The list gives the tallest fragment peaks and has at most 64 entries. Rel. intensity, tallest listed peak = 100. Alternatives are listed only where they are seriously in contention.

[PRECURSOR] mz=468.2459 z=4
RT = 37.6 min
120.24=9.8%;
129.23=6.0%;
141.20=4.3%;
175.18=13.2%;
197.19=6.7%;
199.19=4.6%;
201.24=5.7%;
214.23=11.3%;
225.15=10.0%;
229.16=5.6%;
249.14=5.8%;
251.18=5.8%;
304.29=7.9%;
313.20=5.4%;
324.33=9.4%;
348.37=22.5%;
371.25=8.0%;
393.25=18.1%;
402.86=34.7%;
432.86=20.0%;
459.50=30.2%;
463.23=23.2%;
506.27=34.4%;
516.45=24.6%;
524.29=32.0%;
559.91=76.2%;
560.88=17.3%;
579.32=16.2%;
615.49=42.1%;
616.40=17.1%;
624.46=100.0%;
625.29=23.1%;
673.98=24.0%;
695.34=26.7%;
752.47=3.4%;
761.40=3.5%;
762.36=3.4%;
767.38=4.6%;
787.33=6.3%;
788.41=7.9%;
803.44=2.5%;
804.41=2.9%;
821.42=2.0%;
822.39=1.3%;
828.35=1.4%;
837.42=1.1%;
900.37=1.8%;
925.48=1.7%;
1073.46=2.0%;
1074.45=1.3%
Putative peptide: HSVSIVESNLGVGRMER (99%)
Modified residues: none
Molecular formula: C77H132N26O26S
Precursor mass error: +1.0 ppm
Share of listed intensity explained: 63%
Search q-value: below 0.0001
From protein: Rap guanine nucleotide exchange factor 2 (Rapgef2, Q8CHG7)
Protein positions: 1174-1190
Organism: Mus musculus
Residues the ladder does not order: H1-S2, S4-I5, G11-M15
Annotation:
y1 175.18
a2 197.19
b2 225.15
y2 304.29
b3 324.33
b4-H2O 393.25
y7^2 402.86
y8^2 459.50
b5-H2O 506.27
y9^2 516.45
b5 524.29
y10^2 559.91
y11-H2O^2 615.49
y11^2 624.46
y12^2 673.98
b7 752.47
y7 804.41

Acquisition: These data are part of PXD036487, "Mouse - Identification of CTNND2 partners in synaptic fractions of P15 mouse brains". This sample is of Mus musculus origin. Conditions of this sample: strain: Swiss; material: brain synaptic membrane fraction; time: postnatal day 15. The proteins were cleaved with trypsin. Instrument: Orbitrap Fusion (fragmentation by HCD). Fragment tolerance: 0.5 m/z.